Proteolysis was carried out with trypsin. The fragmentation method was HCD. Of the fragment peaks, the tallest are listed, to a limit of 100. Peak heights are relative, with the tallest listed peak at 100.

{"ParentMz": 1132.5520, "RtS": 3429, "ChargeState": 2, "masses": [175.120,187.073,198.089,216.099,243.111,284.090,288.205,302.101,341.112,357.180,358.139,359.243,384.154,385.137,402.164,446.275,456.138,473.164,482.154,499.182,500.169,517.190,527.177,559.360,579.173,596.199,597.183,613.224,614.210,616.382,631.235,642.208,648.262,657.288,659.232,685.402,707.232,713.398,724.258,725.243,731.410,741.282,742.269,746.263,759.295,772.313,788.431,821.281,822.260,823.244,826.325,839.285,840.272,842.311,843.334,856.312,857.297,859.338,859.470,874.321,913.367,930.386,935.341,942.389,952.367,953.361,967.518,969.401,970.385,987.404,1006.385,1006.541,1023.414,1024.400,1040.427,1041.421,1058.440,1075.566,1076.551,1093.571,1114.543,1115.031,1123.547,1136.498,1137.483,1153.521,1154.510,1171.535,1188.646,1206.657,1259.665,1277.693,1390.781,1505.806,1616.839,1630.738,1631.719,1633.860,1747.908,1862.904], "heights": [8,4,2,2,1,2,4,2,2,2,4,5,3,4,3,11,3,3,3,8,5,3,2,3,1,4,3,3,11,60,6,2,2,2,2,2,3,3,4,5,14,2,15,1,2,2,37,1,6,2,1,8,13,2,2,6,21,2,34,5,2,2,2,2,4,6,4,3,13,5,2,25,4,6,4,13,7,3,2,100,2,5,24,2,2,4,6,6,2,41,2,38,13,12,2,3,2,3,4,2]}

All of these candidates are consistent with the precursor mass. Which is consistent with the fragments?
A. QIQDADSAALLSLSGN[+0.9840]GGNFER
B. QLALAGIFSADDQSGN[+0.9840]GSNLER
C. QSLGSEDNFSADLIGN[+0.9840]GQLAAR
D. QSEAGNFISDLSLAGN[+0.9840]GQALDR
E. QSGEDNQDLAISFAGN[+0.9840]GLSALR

QSGEDNQDLAISFAGN[+0.9840]GLSALR (E).

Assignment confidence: very high, 99%
Assignments: 175.120 = y1 | 187.073 = internal-GE | 198.089 = b2-H2O | 216.099 = b2 | 243.111 = internal-NQ | 284.090 = internal-GED-H2O | 288.205 = y2 | 302.101 = internal-GED | 357.180 = internal-QDL | 358.139 = internal-DNQ | 359.243 = y3 | 384.154 = b4-H2O | 385.137 = b4-NH3 | 402.164 = b4 | 446.275 = y4 | 473.164 = internal-DNQD | 499.182 = b5-H2O | 500.169 = b5-NH3 | 517.190 = b5 | 559.360 = y5 | 613.224 = b6-H2O | 614.210 = b6-NH3 | 616.382 = y6 | 631.235 = b6 | 713.398 = y7-H2O | 731.410 = y7 | 741.282 = b7-H2O | 742.269 = b7-NH3 | 759.295 = b7 | 788.431 = y8 | 856.312 = b8-H2O | 857.297 = b8-NH3 | 859.470 = y9 | 874.321 = b8 | 969.401 = b9-H2O | 970.385 = b9-NH3 | 987.404 = b9 | 1006.541 = y10 | 1040.427 = b10-H2O | 1041.421 = b10-NH3 | 1058.440 = b10 | 1075.566 = y11-H2O | 1076.551 = y11-NH3 | 1093.571 = y11 | 1123.547 = prec-H2O++ | 1153.521 = b11-H2O | 1154.510 = b11-NH3 | 1171.535 = b11 | 1188.646 = y12-H2O | 1206.657 = y12 | 1277.693 = y13 | 1390.781 = y14 | 1505.806 = y15 | 1616.839 = y16-NH3 | 1633.860 = y16 | 1747.908 = y17